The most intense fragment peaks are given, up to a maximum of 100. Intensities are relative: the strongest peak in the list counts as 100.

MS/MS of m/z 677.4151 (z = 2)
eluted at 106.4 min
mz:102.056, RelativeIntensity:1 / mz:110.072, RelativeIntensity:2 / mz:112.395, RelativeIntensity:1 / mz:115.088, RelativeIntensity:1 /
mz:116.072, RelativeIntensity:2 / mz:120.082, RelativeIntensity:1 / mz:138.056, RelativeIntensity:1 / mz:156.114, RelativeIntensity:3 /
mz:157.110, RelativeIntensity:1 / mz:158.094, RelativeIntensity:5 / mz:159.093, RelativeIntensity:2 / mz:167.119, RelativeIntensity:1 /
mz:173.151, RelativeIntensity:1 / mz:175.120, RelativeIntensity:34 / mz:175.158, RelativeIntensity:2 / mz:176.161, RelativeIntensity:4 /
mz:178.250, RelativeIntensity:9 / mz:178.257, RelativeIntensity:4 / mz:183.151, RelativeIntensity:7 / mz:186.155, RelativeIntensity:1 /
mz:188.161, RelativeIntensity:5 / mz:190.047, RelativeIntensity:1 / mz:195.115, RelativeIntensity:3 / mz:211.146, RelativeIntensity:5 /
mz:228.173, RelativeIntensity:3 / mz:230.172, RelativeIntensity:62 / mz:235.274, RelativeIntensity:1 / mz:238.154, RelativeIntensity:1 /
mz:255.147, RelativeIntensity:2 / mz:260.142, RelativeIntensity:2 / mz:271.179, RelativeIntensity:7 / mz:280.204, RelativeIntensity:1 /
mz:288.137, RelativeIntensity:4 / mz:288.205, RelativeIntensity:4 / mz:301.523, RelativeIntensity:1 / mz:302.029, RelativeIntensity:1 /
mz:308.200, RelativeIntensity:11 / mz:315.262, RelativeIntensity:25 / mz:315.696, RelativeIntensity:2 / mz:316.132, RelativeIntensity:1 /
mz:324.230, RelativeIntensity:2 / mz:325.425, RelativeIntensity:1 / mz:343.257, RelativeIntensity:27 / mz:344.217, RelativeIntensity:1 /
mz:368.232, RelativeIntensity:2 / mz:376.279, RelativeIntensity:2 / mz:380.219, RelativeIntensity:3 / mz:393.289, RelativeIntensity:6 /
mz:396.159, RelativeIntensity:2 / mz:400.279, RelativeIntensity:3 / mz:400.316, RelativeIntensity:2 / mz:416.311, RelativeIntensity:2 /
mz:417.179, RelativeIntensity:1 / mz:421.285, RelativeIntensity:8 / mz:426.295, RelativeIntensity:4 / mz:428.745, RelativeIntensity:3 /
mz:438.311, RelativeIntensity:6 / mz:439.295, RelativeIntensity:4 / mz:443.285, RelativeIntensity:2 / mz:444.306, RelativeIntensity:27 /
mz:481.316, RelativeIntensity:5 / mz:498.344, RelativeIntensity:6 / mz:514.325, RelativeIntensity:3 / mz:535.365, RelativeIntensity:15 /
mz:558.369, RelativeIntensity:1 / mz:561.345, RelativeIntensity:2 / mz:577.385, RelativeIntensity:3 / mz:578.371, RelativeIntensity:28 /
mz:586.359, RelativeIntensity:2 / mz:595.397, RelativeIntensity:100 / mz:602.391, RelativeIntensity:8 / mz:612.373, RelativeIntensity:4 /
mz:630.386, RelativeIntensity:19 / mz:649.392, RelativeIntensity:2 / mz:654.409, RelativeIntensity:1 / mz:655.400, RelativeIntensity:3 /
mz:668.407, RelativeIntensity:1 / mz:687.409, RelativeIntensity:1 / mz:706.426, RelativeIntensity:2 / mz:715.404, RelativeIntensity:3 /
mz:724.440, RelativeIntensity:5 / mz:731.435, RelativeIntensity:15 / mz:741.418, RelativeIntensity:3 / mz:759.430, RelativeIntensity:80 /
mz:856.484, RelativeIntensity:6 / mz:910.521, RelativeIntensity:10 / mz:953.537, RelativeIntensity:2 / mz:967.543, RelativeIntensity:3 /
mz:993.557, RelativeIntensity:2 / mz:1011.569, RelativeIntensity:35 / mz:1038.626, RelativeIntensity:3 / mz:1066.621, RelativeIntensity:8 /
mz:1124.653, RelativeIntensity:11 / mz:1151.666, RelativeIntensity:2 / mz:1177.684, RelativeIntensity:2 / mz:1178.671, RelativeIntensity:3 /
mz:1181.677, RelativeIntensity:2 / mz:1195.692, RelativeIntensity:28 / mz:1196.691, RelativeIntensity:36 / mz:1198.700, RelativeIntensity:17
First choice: (tmt)-ITWEPPILR, probability 99%
Modifications: a TMT 6/10/11-plex tag on the N-terminus
Chemical formula: C62[13C]4H105N14[15N]O15
Theoretical neutral mass: 1352.8019 Da
Precursor error: +10.1 ppm
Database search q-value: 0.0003
From protein: Tryptophanase (tnaA, Q24Q61)
Residues: 449-457
Observed mass: 1352.816 Da
Identified fragments: [(175.120, "y1"), (288.205, "y2"), (498.344, "y4"), (595.397, "y5"), (724.440, "y6"), (910.521, "y7"), (1011.569, "y8"), (343.257, "b1"), (444.306, "b2"), (630.386, "b3"), (759.430, "b4"), (856.484, "b5"), (953.537, "b6"), (1066.621, "b7"), (157.110, "y1-H2O"), (158.094, "y1-NH3"), (271.179, "y2-NH3"), (481.316, "y4-NH3"), (578.371, "y5-NH3"), (706.426, "y6-H2O"), (993.557, "y8-H2O"), (426.295, "b2-H2O"), (612.373, "b3-H2O"), (741.418, "b4-H2O"), (315.262, "a1"), (416.311, "a2"), (602.391, "a3"), (731.435, "a4"), (1038.626, "a7"), (668.407, "prec-H2O++"), (167.119, "int PP-CO"), (183.151, "int PI-CO"), (195.115, "int PP"), (211.146, "int PI"), (260.142, "int TW-CO"), (288.137, "int TW"), (308.200, "int PPI"), (316.132, "int WE"), (324.230, "int PIL"), (417.179, "int TWE"), (421.285, "int PPIL"), (102.056, "immonium E"), (159.093, "immonium W"), (230.172, "intact tag")]

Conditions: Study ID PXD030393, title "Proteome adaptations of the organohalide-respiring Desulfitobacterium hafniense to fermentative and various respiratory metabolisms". Source species: Desulfitobacterium hafniense DCB-2. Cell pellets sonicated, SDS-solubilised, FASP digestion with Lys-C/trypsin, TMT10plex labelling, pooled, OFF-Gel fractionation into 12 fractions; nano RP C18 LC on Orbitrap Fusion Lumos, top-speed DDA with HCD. The protease used was trypsin. Which instrument and fragmentation? Orbitrap Fusion Lumos and HCD.